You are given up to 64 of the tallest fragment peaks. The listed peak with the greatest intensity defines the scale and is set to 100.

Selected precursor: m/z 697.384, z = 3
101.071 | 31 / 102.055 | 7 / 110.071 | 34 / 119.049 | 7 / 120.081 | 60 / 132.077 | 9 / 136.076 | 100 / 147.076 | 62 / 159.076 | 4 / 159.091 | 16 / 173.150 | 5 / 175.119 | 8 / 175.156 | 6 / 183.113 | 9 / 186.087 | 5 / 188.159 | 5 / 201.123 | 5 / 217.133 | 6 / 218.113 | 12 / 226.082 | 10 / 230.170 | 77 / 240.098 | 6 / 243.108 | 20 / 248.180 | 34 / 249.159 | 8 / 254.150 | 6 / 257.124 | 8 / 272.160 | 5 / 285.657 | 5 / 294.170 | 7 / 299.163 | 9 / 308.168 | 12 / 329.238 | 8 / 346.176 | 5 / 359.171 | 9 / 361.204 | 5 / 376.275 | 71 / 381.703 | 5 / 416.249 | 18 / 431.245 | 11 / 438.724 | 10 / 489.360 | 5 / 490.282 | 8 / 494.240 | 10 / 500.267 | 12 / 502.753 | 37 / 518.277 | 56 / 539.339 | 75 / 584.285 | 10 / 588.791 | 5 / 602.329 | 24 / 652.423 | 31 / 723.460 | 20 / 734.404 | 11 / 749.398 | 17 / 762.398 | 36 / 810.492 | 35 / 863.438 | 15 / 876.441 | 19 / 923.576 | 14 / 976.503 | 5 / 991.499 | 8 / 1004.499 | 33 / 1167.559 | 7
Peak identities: 376.28 y_1 +K(tmt), 539.34 y_2 +Y, 652.42 y_3 +L, 723.46 y_4 +A, 810.49 y_5 +S, 923.58 y_6 +L, 431.25 b_2 +(tmt)-SN, 518.28 b_3 +S, 762.40 b_5 +PF, 876.44 b_6 +N, 1004.50 b_7 +Q, 1167.56 b_8 +Y, 500.27 b_3-H2O, 490.28 a_3, 734.40 a_5, 976.50 a_7, 159.08 int(SA), 183.11 int(LS-H2O), 201.12 int(LS), 243.11 int(NQ), 254.15 int(LSA-H2O), 272.16 int(LSA), 359.17 int(PFN), 101.07 Imm-Q, 120.08 Imm-F, 136.08 Imm-Y, 230.17 whole tag
Peptide: (tmt)-SNSPFNQYLSALYK(tmt)
Confidence: 0.99
Formula: C91[13C]8H150N20[15N]2O27
Matched intensity: 63%
From protein: Phospholipid phosphatase 2 (PLPP2, I3IXV1)
Species: Oreochromis niloticus
Precursor neutral mass: 2089.130 Da
Residues whose order the peaks leave open: S1-N2, P4-F5

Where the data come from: Source species: Oreochromis niloticus niloticus. Sample details: fraction: 10. Digestion: trypsin. MS2 spectra: HCD, acquired on Q Exactive.